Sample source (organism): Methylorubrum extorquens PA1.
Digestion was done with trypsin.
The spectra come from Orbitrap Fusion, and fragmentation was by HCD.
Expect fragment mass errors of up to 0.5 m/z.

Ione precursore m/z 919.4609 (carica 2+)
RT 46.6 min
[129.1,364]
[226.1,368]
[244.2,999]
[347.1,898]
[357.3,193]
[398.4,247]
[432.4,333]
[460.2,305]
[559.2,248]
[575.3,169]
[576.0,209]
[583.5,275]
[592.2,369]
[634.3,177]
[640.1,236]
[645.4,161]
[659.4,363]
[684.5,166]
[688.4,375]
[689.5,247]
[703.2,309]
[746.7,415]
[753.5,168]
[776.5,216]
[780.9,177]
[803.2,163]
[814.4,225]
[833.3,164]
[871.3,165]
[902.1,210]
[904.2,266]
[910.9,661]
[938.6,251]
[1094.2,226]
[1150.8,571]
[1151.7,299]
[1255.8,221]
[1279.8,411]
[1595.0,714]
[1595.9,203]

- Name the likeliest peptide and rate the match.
  C(cam)ADIVEPDARQPELPK, probability 99%

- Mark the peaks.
  129.1 y1-H2O, 226.1 y2-H2O, 244.2 y2, 347.1 b3, 357.3 y3, 460.2 b4, 559.2 b5, 576.0 y10++, 583.5 y5, 688.4 b6, 746.7 y13++, 910.9 precursor-H2O++, 938.6 y8, 1150.8 y10, 1151.7 y10 M+1, 1255.8 b11, 1279.8 y11, 1595.0 b14, 1595.9 b14 M+1